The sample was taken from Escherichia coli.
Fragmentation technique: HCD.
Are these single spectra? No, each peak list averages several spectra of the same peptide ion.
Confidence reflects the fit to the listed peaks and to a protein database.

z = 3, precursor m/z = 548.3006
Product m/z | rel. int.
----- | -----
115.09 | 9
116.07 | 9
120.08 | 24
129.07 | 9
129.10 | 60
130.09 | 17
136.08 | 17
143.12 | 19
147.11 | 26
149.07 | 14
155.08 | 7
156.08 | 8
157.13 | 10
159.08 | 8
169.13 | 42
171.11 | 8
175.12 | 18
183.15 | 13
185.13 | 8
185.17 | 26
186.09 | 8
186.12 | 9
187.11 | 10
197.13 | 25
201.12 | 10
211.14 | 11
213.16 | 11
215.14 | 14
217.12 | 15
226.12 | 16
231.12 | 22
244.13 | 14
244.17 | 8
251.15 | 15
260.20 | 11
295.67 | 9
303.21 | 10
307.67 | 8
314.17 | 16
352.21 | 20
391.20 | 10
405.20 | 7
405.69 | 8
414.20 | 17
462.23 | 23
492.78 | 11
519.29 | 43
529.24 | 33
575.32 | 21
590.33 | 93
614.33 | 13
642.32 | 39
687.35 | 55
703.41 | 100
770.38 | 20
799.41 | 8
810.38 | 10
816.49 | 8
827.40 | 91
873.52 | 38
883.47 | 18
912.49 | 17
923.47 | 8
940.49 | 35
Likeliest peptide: ERDQLQGILASERK 99%
Formula: C68H119N23O24 | Theoretical neutral mass: 1641.8798 Da | Matched intensity: 62% | Taxon: Escherichia coli | Order not shown by the fragments: E1-Q4, S11-E12
Peak annotations:
* 129.10 = y1-H2O
* 130.09 = y1-NH3
* 143.12 = int. GI-CO
* 147.11 = y1
* 157.13 = int. LA-CO
* 159.08 = int. AS
* 171.11 = int. GI
* 185.13 = int. LA
* 186.09 = int. QG
* 295.67 = y5++
* 303.21 = y2
* 352.21 = y6++
* 405.20 = b7-H2O++
* 405.69 = b7-NH3++
* 414.20 = b7++
* 462.23 = b8-NH3++
* 492.78 = y9-NH3++
* 519.29 = y4
* 529.24 = b4
* 590.33 = y5
* 614.33 = a5
* 642.32 = b5
* 703.41 = y6
* 770.38 = b6
* 799.41 = a7
* 810.38 = b7-NH3
* 816.49 = y7
* 827.40 = b7
* 873.52 = y8
* 912.49 = a8
* 923.47 = b8-NH3
* 940.49 = b8